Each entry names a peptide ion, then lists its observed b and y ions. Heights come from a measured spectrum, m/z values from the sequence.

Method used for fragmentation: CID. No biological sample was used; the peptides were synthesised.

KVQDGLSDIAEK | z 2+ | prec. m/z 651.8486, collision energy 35
m/z 228.171 intensity 13 annotation b2
m/z 276.155 intensity 6 annotation y2
m/z 321.184 intensity 2 annotation b6 2+
m/z 347.193 intensity 12 annotation y3
m/z 356.229 intensity 4 annotation b3
m/z 388.213 intensity 1 annotation y7 2+
m/z 416.724 intensity 1 annotation y8 2+
m/z 422.214 intensity 3 annotation b8 2+
m/z 460.277 intensity 46 annotation y4
m/z 471.256 intensity 67 annotation b4
m/z 478.756 intensity 1 annotation b9 2+
m/z 514.275 intensity 1 annotation b10 2+
m/z 528.278 intensity 1 annotation b5
m/z 538.267 intensity 5 annotation y10 2+
m/z 575.304 intensity 5 annotation y5
m/z 578.796 intensity 1 annotation b11 2+
m/z 587.801 intensity 2 annotation y11 2+
m/z 641.362 intensity 9 annotation b6
m/z 662.336 intensity 18 annotation y6
m/z 728.394 intensity 3 annotation b7
m/z 775.420 intensity 5 annotation y7
m/z 832.441 intensity 100 annotation y8
m/z 843.421 intensity 41 annotation b8
m/z 947.468 intensity 31 annotation y9
m/z 956.505 intensity 12 annotation b9
m/z 1027.542 intensity 14 annotation b10
m/z 1075.527 intensity 52 annotation y10
m/z 1156.584 intensity 18 annotation b11
m/z 1174.595 intensity 33 annotation y11

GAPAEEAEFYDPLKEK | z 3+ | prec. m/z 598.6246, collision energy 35
m/z 226.119 intensity 1 annotation b3
m/z 259.171 intensity 1 annotation y4 2+
m/z 276.155 intensity 1 annotation y2
m/z 297.156 intensity 1 annotation b4
m/z 307.697 intensity 1 annotation y5 2+
m/z 517.334 intensity 1 annotation y4
m/z 520.277 intensity 2 annotation y8 2+
m/z 584.798 intensity 1 annotation y9 2+
m/z 614.387 intensity 1 annotation y5
m/z 620.316 intensity 1 annotation y10 2+
m/z 626.278 intensity 1 annotation b7
m/z 684.838 intensity 4 annotation y11 2+
m/z 749.359 intensity 7 annotation y12 2+
m/z 755.321 intensity 1 annotation b8
m/z 784.878 intensity 8 annotation y13 2+
m/z 833.404 intensity 100 annotation y14 2+
m/z 1065.452 intensity 1 annotation b10
m/z 1180.479 intensity 1 annotation b11
m/z 1390.616 intensity 1 annotation b13

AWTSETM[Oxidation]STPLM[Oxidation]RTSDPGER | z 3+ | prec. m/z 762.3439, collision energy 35
m/z 229.622 intensity 1 annotation y4 2+
m/z 258.124 intensity 6 annotation b2
m/z 287.135 intensity 1 annotation y5 2+
m/z 304.162 intensity 1 annotation y2
m/z 359.171 intensity 4 annotation b3
m/z 361.183 intensity 1 annotation y3
m/z 381.175 intensity 1 annotation y7 2+
m/z 446.203 intensity 1 annotation b4
m/z 458.236 intensity 68 annotation y4
m/z 459.225 intensity 18 annotation y8 2+
m/z 532.743 intensity 2 annotation y9 2+
m/z 573.263 intensity 2 annotation y5
m/z 575.246 intensity 3 annotation b5
m/z 589.285 intensity 1 annotation y10 2+
m/z 637.812 intensity 31 annotation y11 2+
m/z 660.295 intensity 2 annotation y6
m/z 688.335 intensity 13 annotation y12 2+
m/z 731.851 intensity 11 annotation y13 2+
m/z 805.369 intensity 15 annotation y14 2+
m/z 813.369 intensity 2 annotation b14 2+
m/z 823.329 intensity 3 annotation b7
m/z 855.893 intensity 41 annotation y15 2+
m/z 856.885 intensity 13 annotation b15 2+
m/z 910.361 intensity 2 annotation b8
m/z 914.398 intensity 29 annotation b16 2+
m/z 917.444 intensity 1 annotation y8
m/z 920.414 intensity 15 annotation y16 2+
m/z 963.930 intensity 46 annotation y17 2+
m/z 991.435 intensity 1 annotation b18 2+
m/z 1011.409 intensity 7 annotation b9
m/z 1014.454 intensity 100 annotation y18 2+
m/z 1055.956 intensity 2 annotation b19 2+
m/z 1064.479 intensity 1 annotation y9
m/z 1108.462 intensity 1 annotation b10
m/z 1177.563 intensity 1 annotation y10
m/z 1221.546 intensity 1 annotation b11
m/z 1274.616 intensity 1 annotation y11
m/z 1368.581 intensity 1 annotation b12
m/z 1375.663 intensity 1 annotation y12
m/z 1609.731 intensity 1 annotation y14

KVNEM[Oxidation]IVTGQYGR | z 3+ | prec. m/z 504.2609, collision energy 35
m/z 175.119 intensity 4 annotation y1
m/z 198.106 intensity 2 annotation y3 2+
m/z 228.171 intensity 6 annotation b2
m/z 232.140 intensity 6 annotation y2
m/z 236.132 intensity 1 annotation b4 2+
m/z 262.135 intensity 11 annotation y4 2+
m/z 290.646 intensity 5 annotation y5 2+
m/z 341.169 intensity 50 annotation y6 2+
m/z 342.214 intensity 6 annotation b3
m/z 366.191 intensity 14 annotation b6 2+
m/z 390.704 intensity 8 annotation y7 2+
m/z 395.204 intensity 20 annotation y3
m/z 415.726 intensity 95 annotation b7 2+
m/z 447.246 intensity 7 annotation y8 2+
m/z 466.250 intensity 67 annotation b8 2+
m/z 471.256 intensity 8 annotation b4
m/z 494.760 intensity 100 annotation b9 2+
m/z 523.262 intensity 14 annotation y4
m/z 558.790 intensity 18 annotation b10 2+
m/z 580.284 intensity 33 annotation y5
m/z 618.292 intensity 14 annotation b5
m/z 640.321 intensity 15 annotation b11 2+
m/z 642.306 intensity 7 annotation y11 2+
m/z 681.331 intensity 87 annotation y6
m/z 691.840 intensity 7 annotation y12 2+
m/z 731.376 intensity 29 annotation b6
m/z 780.400 intensity 55 annotation y7
m/z 830.444 intensity 24 annotation b7
m/z 893.484 intensity 1 annotation y8
m/z 931.492 intensity 7 annotation b8
m/z 988.513 intensity 1 annotation b9

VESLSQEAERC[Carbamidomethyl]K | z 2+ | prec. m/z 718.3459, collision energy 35
m/z 229.118 intensity 7 annotation b2
m/z 307.143 intensity 7 annotation y2
m/z 316.150 intensity 10 annotation b3
m/z 396.687 intensity 1 annotation y6 2+
m/z 429.234 intensity 2 annotation b4
m/z 460.716 intensity 1 annotation y7 2+
m/z 463.245 intensity 29 annotation y3
m/z 504.232 intensity 14 annotation y8 2+
m/z 516.266 intensity 2 annotation b5
m/z 560.774 intensity 17 annotation y9 2+
m/z 565.278 intensity 2 annotation b10 2+
m/z 592.287 intensity 16 annotation y4
m/z 604.290 intensity 100 annotation y10 2+
m/z 644.325 intensity 3 annotation b6
m/z 645.293 intensity 7 annotation b11 2+
m/z 663.324 intensity 39 annotation y5
m/z 668.812 intensity 27 annotation y11 2+
m/z 773.368 intensity 4 annotation b7
m/z 792.367 intensity 33 annotation y6
m/z 844.405 intensity 3 annotation b8
m/z 920.425 intensity 27 annotation y7
m/z 973.447 intensity 7 annotation b9
m/z 1007.457 intensity 62 annotation y8
m/z 1120.542 intensity 7 annotation y9
m/z 1129.548 intensity 16 annotation b10
m/z 1207.574 intensity 18 annotation y10
m/z 1289.579 intensity 7 annotation b11
m/z 1336.616 intensity 1 annotation y11

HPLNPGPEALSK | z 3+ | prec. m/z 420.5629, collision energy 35
m/z 147.113 intensity 1 annotation y1
m/z 174.118 intensity 1 annotation y3 2+
m/z 209.637 intensity 1 annotation y4 2+
m/z 231.627 intensity 1 annotation b4 2+
m/z 234.145 intensity 2 annotation y2
m/z 235.119 intensity 2 annotation b2
m/z 274.158 intensity 1 annotation y5 2+
m/z 280.153 intensity 33 annotation b5 2+
m/z 308.664 intensity 100 annotation b6 2+
m/z 322.684 intensity 32 annotation y6 2+
m/z 347.229 intensity 1 annotation y3
m/z 348.203 intensity 1 annotation b3
m/z 351.195 intensity 1 annotation y7 2+
m/z 357.190 intensity 1 annotation b7 2+
m/z 399.721 intensity 33 annotation y8 2+
m/z 418.266 intensity 1 annotation y4
m/z 457.230 intensity 2 annotation b9 2+
m/z 462.246 intensity 41 annotation b4
m/z 513.772 intensity 2 annotation b10 2+
m/z 547.309 intensity 2 annotation y5
m/z 557.288 intensity 3 annotation b11 2+
m/z 559.299 intensity 1 annotation b5
m/z 561.811 intensity 1 annotation y11 2+
m/z 616.320 intensity 13 annotation b6
m/z 644.361 intensity 79 annotation y6
m/z 701.383 intensity 2 annotation y7
m/z 713.373 intensity 1 annotation b7
m/z 798.436 intensity 1 annotation y8
m/z 842.416 intensity 1 annotation b8
m/z 912.479 intensity 1 annotation y9
m/z 913.453 intensity 1 annotation b9

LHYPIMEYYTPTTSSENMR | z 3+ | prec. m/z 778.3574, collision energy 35
m/z 251.150 intensity 4 annotation b2
m/z 306.159 intensity 7 annotation y2
m/z 362.158 intensity 1 annotation y6 2+
m/z 378.199 intensity 1 annotation b6 2+
m/z 414.214 intensity 10 annotation b3
m/z 420.202 intensity 2 annotation y3
m/z 511.732 intensity 21 annotation y9 2+
m/z 524.252 intensity 6 annotation b8 2+
m/z 549.245 intensity 5 annotation y4
m/z 562.256 intensity 25 annotation y10 2+
m/z 605.784 intensity 37 annotation b9 2+
m/z 624.350 intensity 5 annotation b5
m/z 636.277 intensity 12 annotation y5
m/z 656.308 intensity 100 annotation b10 2+
m/z 704.834 intensity 10 annotation b11 2+
m/z 723.309 intensity 17 annotation y6
m/z 725.319 intensity 13 annotation y12 2+
m/z 755.358 intensity 30 annotation b12 2+
m/z 755.391 intensity 30 annotation b6
m/z 789.841 intensity 1 annotation y13 2+
m/z 805.882 intensity 5 annotation b13 2+
m/z 824.357 intensity 7 annotation y7
m/z 849.398 intensity 10 annotation b14 2+
m/z 855.361 intensity 4 annotation y14 2+
m/z 884.433 intensity 10 annotation b7
m/z 892.914 intensity 7 annotation b15 2+
m/z 925.404 intensity 3 annotation y8
m/z 957.435 intensity 7 annotation b16 2+
m/z 1022.457 intensity 61 annotation y9
m/z 1041.961 intensity 5 annotation y17 2+
m/z 1047.497 intensity 16 annotation b8
m/z 1079.977 intensity 3 annotation b18 2+
m/z 1110.490 intensity 1 annotation y18 2+
m/z 1123.505 intensity 10 annotation y10
m/z 1210.560 intensity 12 annotation b9
m/z 1286.568 intensity 1 annotation y11
m/z 1311.608 intensity 23 annotation b10
m/z 1610.756 intensity 1 annotation b13

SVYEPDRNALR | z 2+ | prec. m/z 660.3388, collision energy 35
m/z 187.108 intensity 1 annotation b2
m/z 288.203 intensity 3 annotation y2
m/z 315.196 intensity 61 annotation y5 2+
m/z 350.171 intensity 12 annotation b3
m/z 359.240 intensity 6 annotation y3
m/z 372.709 intensity 1 annotation y6 2+
m/z 421.236 intensity 100 annotation y7 2+
m/z 424.201 intensity 1 annotation b7 2+
m/z 473.283 intensity 20 annotation y4
m/z 479.214 intensity 14 annotation b4
m/z 481.222 intensity 1 annotation b8 2+
m/z 485.757 intensity 5 annotation y8 2+
m/z 516.741 intensity 2 annotation b9 2+
m/z 567.289 intensity 19 annotation y9 2+
m/z 573.283 intensity 1 annotation b10 2+
m/z 576.266 intensity 1 annotation b5
m/z 616.823 intensity 3 annotation y10 2+
m/z 629.384 intensity 46 annotation y5
m/z 691.293 intensity 4 annotation b6
m/z 744.411 intensity 1 annotation y6
m/z 841.464 intensity 7 annotation y7
m/z 847.394 intensity 8 annotation b7
m/z 961.437 intensity 7 annotation b8
m/z 970.506 intensity 1 annotation y8
m/z 1032.474 intensity 11 annotation b9
m/z 1133.570 intensity 1 annotation y9
m/z 1145.559 intensity 68 annotation b10